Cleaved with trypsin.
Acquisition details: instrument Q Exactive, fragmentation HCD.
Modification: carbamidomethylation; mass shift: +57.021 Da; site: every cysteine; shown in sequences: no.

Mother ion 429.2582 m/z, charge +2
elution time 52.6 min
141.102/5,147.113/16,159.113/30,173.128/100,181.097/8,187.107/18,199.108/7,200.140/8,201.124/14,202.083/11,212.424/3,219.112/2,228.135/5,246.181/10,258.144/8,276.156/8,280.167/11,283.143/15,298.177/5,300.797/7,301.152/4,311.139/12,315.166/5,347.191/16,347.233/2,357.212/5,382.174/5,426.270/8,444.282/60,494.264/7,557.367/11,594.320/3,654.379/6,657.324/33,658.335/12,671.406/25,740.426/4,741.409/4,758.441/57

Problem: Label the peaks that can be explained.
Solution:
int(TV-CO)	173.128
y4	444.282
y7	758.441
a2	159.113
y6	671.406
b2	187.107
y1	147.113
b3-H2O	283.143
int(TV)	201.124
int(SN)	202.083
y5	557.367
int(PTV-H2O)	280.167
y2	246.181
y4-H2O	426.270
int(PT-H2O)	181.097
int(NL-CO)	200.140
int(PT)	199.108
b5-NH3	494.264
y6-NH3	654.379
int(PTV)	298.177
int(NL)	228.135
int(SNL)	315.166
y7-NH3	741.409
y7-H2O	740.426
b3	301.152
b6-H2O	594.320
y3	347.233

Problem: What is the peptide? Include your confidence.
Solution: VSNLPTVK (prob. 99%)